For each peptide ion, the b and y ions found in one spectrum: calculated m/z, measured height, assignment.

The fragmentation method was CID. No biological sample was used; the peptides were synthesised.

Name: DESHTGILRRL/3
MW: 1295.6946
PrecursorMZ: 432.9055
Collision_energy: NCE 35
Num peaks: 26
132.102 1 y1
222.656 1 y3++
235.088 1 b4++
245.077 15 b2
279.198 1 y4++
288.203 1 y2
314.122 4 b6++
332.109 2 b3
335.740 2 y5++
364.250 6 y6++
414.774 19 y7++
427.206 29 b8++
444.304 1 y3
469.168 1 b4
483.304 35 y8++
505.257 1 b9++
526.820 100 y9++
557.388 1 y4
570.215 1 b5
583.307 2 b10++
591.341 4 y10++
627.237 1 b6
670.472 1 y5
727.494 1 y6
740.321 1 b7
828.541 1 y7

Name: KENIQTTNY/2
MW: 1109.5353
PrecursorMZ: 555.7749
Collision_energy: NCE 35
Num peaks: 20
182.081 19 y1
243.140 1 b4++
258.145 5 b2
296.124 43 y2
307.169 1 b5++
357.693 3 b6++
372.188 8 b3
397.172 22 y3
408.217 2 b7++
465.238 19 b8++
485.272 85 b4
498.219 83 y4
613.330 100 b5
626.278 69 y5
714.378 42 b6
739.362 8 y6
815.426 64 b7
853.405 5 y7
929.469 63 b8
982.448 1 y8

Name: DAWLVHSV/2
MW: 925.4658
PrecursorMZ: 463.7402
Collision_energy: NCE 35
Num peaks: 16
187.071 20 b2
205.118 5 y2
221.126 1 y4++
342.177 35 y3
361.685 2 b6++
370.708 84 y6++
373.151 68 b3
406.227 5 y7++
441.246 100 y4
486.235 49 b4
554.330 94 y5
585.303 23 b5
722.362 8 b6
740.409 54 y6
809.394 4 b7
811.446 1 y7

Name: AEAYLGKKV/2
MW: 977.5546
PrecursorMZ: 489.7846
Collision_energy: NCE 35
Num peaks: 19
201.087 48 b2
216.152 1 y4++
246.181 18 y2
272.124 28 b3
354.226 3 y6++
374.276 5 y3
389.745 100 y7++
431.245 60 b8++
431.298 60 y4
435.187 13 b4
454.266 18 y8++
544.382 37 y5
548.271 12 b5
605.293 5 b6
707.445 31 y6
733.388 8 b7
778.482 54 y7
861.483 10 b8
907.525 1 y8

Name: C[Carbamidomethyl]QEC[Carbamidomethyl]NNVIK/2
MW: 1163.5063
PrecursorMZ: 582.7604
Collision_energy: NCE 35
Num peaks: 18
237.158 1 y4++
260.197 20 y2
289.096 27 b2
294.179 1 y5++
359.265 10 y3
374.195 1 y6++
418.139 18 b3
438.716 3 y7++
473.308 10 y4
502.745 3 y8++
587.351 5 y5
692.213 3 b5
747.382 51 y6
806.256 5 b6
876.424 100 y7
905.324 14 b7
1004.483 2 y8
1018.408 10 b8

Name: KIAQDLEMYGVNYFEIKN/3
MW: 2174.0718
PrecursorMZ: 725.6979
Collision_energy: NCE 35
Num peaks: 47
242.186 1 b2
252.145 1 y4++
261.156 9 y2
313.223 1 b3
374.240 2 y3
399.721 1 b7++
407.211 1 y6++
441.282 1 b4
464.232 1 y7++
465.242 1 b8++
503.282 4 y4
513.766 1 y8++
542.277 1 y9++
546.773 3 b9++
556.309 1 b5
575.284 2 b10++
623.809 1 y10++
624.818 6 b11++
650.351 7 y5
669.393 3 b6
681.840 16 b12++
689.329 3 y11++
753.850 1 y12++
763.371 8 b13++
798.436 2 b7
810.392 2 y13++
813.414 6 y6
836.906 6 b14++
867.906 1 y14++
901.427 11 b15++
927.457 4 y7
929.476 4 b8
931.935 1 y15++
957.969 76 b16++
967.454 4 y16++
1022.016 100 b17++
1023.996 6 y17++
1026.526 1 y8
1083.547 3 y9
1092.539 3 b9
1149.561 1 b10
1246.610 1 y10
1248.629 2 b11
1362.672 1 b12
1525.736 1 b13
1672.804 1 b14
1801.847 1 b15

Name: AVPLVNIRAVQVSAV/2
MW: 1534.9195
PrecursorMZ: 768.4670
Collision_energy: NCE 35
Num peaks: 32
268.166 1 b3
276.155 3 y3
375.224 4 y4
381.250 2 b4
415.248 1 y8++
432.277 1 b8++
480.318 3 b5
503.282 6 y5
578.346 7 y11++
581.359 13 b11++
594.361 6 b6
602.351 2 y6
630.893 33 b12++
634.888 1 y12++
673.388 2 y7
674.409 29 b13++
683.414 100 y13++
707.445 7 b7
709.928 32 b14++
829.489 7 y8
863.546 5 b8
934.583 3 b9
942.573 9 y9
1033.652 15 b10
1056.616 7 y10
1155.684 2 y11
1161.710 12 b11
1260.779 13 b12
1268.769 1 y12
1347.811 1 b13
1365.821 2 y13
1418.848 1 b14

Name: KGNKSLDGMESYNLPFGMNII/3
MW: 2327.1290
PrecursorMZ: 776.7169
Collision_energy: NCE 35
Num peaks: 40
245.186 2 y2
258.150 1 b5++
300.167 1 b3
314.692 1 b6++
359.229 2 y3
372.206 2 b7++
428.262 2 b4
466.237 2 b9++
490.269 1 y4
515.294 2 b5
547.291 6 y5
574.274 4 b11++
628.378 5 b6
655.806 8 b12++
694.359 6 y6
712.827 17 b13++
743.405 6 b7
769.369 11 b14++
791.412 15 y7
800.426 1 b8
891.430 14 b16++
904.496 4 y8
919.941 11 b17++
931.467 3 b9
985.461 24 b18++
1014.992 1 y18++
1018.539 4 y9
1042.482 100 b19++
1060.509 2 b10
1072.014 1 y19++
1099.024 63 b20++
1147.541 1 b11
1181.602 1 y10
1268.634 1 y11
1310.604 3 b12
1397.677 1 y12
1424.647 1 b13
1528.717 1 y13
1537.732 1 b14
1585.739 1 y14

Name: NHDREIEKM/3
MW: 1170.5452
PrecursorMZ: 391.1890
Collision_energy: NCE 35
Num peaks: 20
150.058 22 y1
204.102 1 y3++
252.109 30 b2
262.122 3 b4++
278.153 9 y2
325.165 3 y5++
367.136 17 b3
383.186 22 b6++
403.215 10 y6++
407.196 3 y3
447.707 29 b7++
460.729 100 y7++
511.754 37 b8++
523.237 6 b4
529.258 25 y8++
649.323 2 y5
652.280 3 b5
765.364 5 b6
894.406 9 b7
920.451 1 y7

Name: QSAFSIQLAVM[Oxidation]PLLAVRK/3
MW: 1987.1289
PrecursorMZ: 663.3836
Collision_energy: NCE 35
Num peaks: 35
216.098 1 b2
237.163 1 y4++
287.135 2 b3
293.705 1 y5++
303.214 3 y2
350.247 2 y6++
398.774 14 y7++
402.282 5 y3
434.203 2 b4
472.292 13 y8++
473.319 11 y4
521.826 21 y9++
557.344 37 y10++
586.404 15 y5
613.886 30 y11++
634.320 14 b6
677.916 79 y12++
699.488 4 y6
734.458 54 y13++
762.378 3 b7
777.974 100 y14++
796.540 33 y7
851.508 29 y15++
875.462 4 b8
887.026 48 y16++
921.519 9 b17++
930.542 12 y17++
943.576 11 y8
946.499 9 b9
1042.644 4 y9
1045.568 3 b10
1113.681 3 y10
1192.603 1 b11
1226.765 1 y11
1354.824 1 y12